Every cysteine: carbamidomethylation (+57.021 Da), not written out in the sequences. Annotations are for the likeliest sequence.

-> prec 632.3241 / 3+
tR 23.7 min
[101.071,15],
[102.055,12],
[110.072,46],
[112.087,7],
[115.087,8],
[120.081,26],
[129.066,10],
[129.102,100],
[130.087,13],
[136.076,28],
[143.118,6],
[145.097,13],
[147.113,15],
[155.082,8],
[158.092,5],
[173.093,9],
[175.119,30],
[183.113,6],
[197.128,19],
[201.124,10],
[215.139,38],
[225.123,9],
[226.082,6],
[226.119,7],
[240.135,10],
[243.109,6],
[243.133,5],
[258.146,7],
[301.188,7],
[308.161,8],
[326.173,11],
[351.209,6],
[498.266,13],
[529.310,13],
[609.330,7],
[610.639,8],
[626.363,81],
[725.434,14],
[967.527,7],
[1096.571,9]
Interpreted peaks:
147.113 y1 +K
529.310 y4 +PRE
626.363 y5 +P
725.434 y6 +V
967.527 y8 +NQ
1096.571 y9 +E
243.133 b2 +EL
129.102 y1-H2O
130.087 y1-NH3
258.146 y2-H2O
609.330 y5-NH3
225.123 b2-H2O
326.173 b3-H2O
102.055 a1
215.139 a2
243.109 AGN internal
101.071 Q immonium
112.087 R-NH3 immonium
ID: ELTAGNNVENQVPPREK
Confidence: 90%
Not ruled out: none close
Formula: C79H131N25O29; Precursor error: -2.1 ppm; Explained intensity: 56%; Taxon: Homo sapiens; Precursor neutral mass: 1893.950 Da

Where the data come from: The biological source of the sample is Homo sapiens. Digested with trypsin. Precursors were fragmented using HCD.